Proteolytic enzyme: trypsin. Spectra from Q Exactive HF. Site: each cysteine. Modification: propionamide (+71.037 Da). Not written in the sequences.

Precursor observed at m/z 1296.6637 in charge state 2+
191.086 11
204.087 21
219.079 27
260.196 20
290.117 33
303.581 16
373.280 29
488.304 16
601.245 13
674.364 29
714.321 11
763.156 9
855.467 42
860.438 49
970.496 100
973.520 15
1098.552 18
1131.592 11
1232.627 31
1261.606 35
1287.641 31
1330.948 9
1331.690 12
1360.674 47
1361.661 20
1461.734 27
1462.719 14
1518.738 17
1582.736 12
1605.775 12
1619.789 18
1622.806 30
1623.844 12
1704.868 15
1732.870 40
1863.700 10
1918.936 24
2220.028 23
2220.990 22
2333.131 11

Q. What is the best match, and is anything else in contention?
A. RAEISNAIDQYVTGTIGEGEDLIK
Certainty: 99%
Other contenders: none close

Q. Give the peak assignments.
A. 260.196 -> y2 | 373.280 -> y3 | 488.304 -> y4 | 674.364 -> y6 | 855.467 -> b8 | 860.438 -> y8 | 970.496 -> b9 | 973.520 -> y9 | 1098.552 -> b10 | 1131.592 -> y11 | 1232.627 -> y12 | 1261.606 -> b11 | 1287.641 -> parent-H2O^2+ | 1331.690 -> y13 | 1360.674 -> b12 | 1461.734 -> b13 | 1518.738 -> b14 | 1605.775 -> y15-NH3 | 1619.789 -> b15 | 1622.806 -> y15 | 1732.870 -> b16 | 1918.936 -> b18 | 2220.028 -> b21 | 2333.131 -> b22

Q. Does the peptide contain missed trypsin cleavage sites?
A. The enzyme failed to cut after R1, giving a count of 1.

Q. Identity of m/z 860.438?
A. The peak at m/z 860.438 is the ion y8, which here means the last 8 residues (GEGEDLIK), charge 1+.

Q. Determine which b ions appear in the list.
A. b8, b9, b10, b11, b12, b13, b14, b15, b16, b18, b21 and b22.